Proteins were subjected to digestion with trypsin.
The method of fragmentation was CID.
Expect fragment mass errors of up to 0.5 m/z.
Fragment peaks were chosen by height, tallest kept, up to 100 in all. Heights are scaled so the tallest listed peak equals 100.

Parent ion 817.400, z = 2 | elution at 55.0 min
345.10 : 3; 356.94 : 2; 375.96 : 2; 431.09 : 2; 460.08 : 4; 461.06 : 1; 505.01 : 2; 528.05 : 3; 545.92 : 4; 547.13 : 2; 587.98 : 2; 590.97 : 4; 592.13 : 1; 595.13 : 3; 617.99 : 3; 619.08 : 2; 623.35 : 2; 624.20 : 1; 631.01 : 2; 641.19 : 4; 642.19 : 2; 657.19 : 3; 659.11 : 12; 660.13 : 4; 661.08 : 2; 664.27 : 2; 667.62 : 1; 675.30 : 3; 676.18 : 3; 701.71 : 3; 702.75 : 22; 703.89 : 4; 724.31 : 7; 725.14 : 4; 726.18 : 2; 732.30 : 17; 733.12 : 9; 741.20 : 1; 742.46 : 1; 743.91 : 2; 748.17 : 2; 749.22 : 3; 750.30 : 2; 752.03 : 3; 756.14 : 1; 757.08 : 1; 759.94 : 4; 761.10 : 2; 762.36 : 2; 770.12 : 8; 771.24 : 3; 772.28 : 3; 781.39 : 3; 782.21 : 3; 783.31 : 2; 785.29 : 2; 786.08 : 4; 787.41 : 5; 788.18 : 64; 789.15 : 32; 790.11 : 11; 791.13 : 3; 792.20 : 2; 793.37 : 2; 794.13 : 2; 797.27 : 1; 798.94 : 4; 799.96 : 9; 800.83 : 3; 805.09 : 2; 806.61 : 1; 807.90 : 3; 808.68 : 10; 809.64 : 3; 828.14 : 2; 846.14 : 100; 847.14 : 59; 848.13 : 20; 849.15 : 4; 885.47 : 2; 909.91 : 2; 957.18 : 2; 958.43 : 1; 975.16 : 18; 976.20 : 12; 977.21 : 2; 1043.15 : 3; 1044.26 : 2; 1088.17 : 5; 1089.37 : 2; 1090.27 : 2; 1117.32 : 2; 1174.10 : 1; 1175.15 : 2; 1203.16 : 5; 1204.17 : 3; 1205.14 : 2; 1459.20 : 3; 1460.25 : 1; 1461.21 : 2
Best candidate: AVLM(+15.99)DLEPGTMDAVR
Certainty: 0.99
Other contenders: nothing close
Molecular formula: C68H116N18O24S2; Backbone bonds with an ion: 9 of 14; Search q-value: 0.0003; Neutral mass: 1632.785 Da; Stretches of unproven order: A1-V2, L3-M4, G9-T10, A13-R15
Ions assigned:
y(3) 345.10
b(4) 431.09
y(4) 460.08
y(4)+i 461.06
b(5)-18 528.05
b(5) 545.92
y(5) 590.97
y(5)+i 592.13
b(6)-18 641.19
b(6)-18+i 642.19
b(6) 659.11
b(6)+i 660.13
y(13)(2+) 732.30
y(7) 749.22
y(7)+i 750.30
b(7)-18 770.12
b(7)-18+i 771.24
b(7) 788.18
b(7)+i 789.15
y(8) 846.14
y(8)+i 847.14
y(9) 975.16
y(9)+i 976.20
b(10) 1043.15
b(10)+i 1044.26
y(10) 1088.17
y(10)+i 1089.37